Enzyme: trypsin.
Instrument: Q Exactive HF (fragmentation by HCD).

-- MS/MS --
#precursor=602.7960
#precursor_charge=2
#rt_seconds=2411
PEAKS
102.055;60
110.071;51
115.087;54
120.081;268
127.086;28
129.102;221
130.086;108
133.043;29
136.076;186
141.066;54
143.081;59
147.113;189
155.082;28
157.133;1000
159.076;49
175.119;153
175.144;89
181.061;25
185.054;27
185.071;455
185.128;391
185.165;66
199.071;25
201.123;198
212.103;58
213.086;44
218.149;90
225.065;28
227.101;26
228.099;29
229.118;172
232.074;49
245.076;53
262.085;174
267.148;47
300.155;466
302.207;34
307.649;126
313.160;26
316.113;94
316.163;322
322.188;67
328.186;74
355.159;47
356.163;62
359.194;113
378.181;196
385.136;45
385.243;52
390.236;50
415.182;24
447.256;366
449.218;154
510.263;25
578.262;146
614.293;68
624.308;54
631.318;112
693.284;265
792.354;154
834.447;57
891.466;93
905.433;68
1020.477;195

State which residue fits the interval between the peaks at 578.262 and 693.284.
They sit 115.022 apart, and that matches aspartate (D) (residue mass 115.027).

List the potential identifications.
AIDLVDEAC[+57.0215]AK (99%)

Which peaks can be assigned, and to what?
102.055 → immonium E
129.102 → y1-H2O
130.086 → y1-NH3
133.043 → immonium C(cam)
147.113 → y1
157.133 → a2
185.128 → b2
201.123 → y2-NH3
218.149 → y2
229.118 → int(ID)
232.074 → int(AC[+57.0215])
245.076 → int(DE)
300.155 → b3
316.113 → int(DEA)
328.186 → int(DLV)
378.181 → y3
415.182 → int(VDEA)
449.218 → y4
578.262 → y5
693.284 → y6
792.354 → y7
905.433 → y8
1020.477 → y9

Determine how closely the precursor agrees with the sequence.
The calculated m/z comes out at 602.7975, for an error of -2.6 ppm.

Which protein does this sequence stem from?
Clp R domain-containing protein (PHATR_25856, B5Y5I5), residues 487 to 497.

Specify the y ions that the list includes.
y1, y2, y3, y4, y5, y6, y7, y8 and y9.